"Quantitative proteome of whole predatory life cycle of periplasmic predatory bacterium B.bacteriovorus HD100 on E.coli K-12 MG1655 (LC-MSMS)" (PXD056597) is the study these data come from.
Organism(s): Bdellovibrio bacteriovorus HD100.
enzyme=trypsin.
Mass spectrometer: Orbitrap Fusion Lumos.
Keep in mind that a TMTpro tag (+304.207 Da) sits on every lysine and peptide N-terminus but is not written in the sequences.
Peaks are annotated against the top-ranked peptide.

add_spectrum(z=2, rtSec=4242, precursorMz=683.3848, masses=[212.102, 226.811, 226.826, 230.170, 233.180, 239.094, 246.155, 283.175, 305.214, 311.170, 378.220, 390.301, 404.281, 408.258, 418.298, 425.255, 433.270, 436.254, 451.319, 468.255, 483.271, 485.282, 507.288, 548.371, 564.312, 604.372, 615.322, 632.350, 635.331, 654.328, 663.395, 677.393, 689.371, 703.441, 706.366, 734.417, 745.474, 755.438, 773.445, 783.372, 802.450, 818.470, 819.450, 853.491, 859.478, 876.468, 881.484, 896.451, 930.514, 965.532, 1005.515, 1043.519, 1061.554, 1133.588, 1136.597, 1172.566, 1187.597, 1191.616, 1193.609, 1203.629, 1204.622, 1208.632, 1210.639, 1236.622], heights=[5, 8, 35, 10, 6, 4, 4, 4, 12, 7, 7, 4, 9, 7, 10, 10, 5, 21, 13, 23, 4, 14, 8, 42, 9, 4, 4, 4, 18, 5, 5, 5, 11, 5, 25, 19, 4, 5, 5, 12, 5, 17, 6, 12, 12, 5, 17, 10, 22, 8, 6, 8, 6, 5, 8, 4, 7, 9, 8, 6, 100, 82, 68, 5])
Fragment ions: y(5) (485.28), y(6) (632.35), y(7) (689.37), y(8) (802.45), y(9) (859.48), y(10) (930.51), b(1) (436.25), b(2) (507.29), b(3) (564.31), b(4) (677.39), b(5) (734.42), b(6) (881.48), y(5)-NH3 (468.26), y(6)-NH3 (615.32), a(1) (408.26), a(6) (853.49), int. PGG (212.10), int. PGGV (311.17), tag ion (305.21)
Interpretation: MAGLGFPGGVR (0.99)
PTMs: only the fixed ones
Formula: C55[13C]7H101N15[15N]2O15S
Matched intensity: 26%
Cleavages seen: 6 of 10
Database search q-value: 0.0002
From protein: tRNA N6-adenosine threonylcarbamoyltransferase (tsaD, Q6MQ48)
Protein positions: 180-190
Precursor neutral mass: 1364.755 Da
Stretches of unproven order: P7-R11
Probably co-isolated: QSDALGEFIENDHLR [z=3] - b(3) (635.33), y(5) (654.33), b(4) (706.37), y(6) (783.37), b(5) (819.45), b(6) (876.47), y(7) (896.45), b(7) (1005.52), y(8) (1043.52), y(9) (1172.57)